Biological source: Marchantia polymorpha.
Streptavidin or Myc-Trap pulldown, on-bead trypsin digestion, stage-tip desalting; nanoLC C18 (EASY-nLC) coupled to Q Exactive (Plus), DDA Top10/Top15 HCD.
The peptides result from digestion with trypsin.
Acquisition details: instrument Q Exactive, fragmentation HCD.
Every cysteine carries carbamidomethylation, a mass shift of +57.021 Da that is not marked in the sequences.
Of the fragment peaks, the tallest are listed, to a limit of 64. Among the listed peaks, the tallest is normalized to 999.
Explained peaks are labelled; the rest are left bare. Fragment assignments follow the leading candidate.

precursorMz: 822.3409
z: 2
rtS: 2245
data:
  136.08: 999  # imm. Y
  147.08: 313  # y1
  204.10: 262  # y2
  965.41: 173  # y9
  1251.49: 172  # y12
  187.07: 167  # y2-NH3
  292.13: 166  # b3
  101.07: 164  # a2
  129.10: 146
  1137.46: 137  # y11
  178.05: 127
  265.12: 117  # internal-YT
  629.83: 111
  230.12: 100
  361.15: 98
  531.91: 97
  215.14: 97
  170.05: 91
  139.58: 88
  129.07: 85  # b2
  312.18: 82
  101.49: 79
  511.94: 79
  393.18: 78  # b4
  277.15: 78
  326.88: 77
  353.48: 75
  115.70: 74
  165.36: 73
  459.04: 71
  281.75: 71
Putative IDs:
1. GAYTNGDGPSHGYYGQ: very likely
Modified residues: none
Monoisotopic mass: 1642.6648 Da
Mass error: +1.5 ppm
Matched intensity: 62%
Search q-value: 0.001
Precursor neutral mass: 1642.667 Da
Order not fixed by the main ion series: G1-A2, G6-D7, G8-Y14